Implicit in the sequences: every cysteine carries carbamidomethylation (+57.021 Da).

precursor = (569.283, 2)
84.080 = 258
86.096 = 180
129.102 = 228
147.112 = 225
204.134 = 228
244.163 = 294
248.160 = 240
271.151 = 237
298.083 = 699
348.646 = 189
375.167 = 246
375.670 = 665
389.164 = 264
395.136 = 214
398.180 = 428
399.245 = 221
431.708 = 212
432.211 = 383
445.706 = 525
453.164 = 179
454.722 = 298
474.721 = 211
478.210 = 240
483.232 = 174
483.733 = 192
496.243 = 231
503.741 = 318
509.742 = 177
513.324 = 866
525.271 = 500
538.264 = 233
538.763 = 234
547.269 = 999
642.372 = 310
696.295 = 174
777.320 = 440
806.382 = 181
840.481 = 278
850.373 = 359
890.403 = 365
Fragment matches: 84.080 (imm K-NH3), 86.096 (imm L/I), 129.102 (y1-H2O), 147.112 (y1), 248.160 (y2), 271.151 (b2), 389.164 (b6++), 399.245 (b3), 445.706 (b7++), 503.741 (y8-NH3++), 777.320 (b6), 890.403 (b7)
Assignment: NRKPEVITK with an iron(III) ion in place of three protons (+52.911 Da) (unlocalised)
Est. probability: 0.90
Neutral mass: 1136.551 Da

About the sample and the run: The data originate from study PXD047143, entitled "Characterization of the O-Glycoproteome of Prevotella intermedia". The sample under study is from Prevotella intermedia ATCC 25611 = DSM 20706. Experimental condition: strain: ATCC 25611. Proteolysis was carried out with trypsin. The peptides were measured on Orbitrap Fusion Lumos.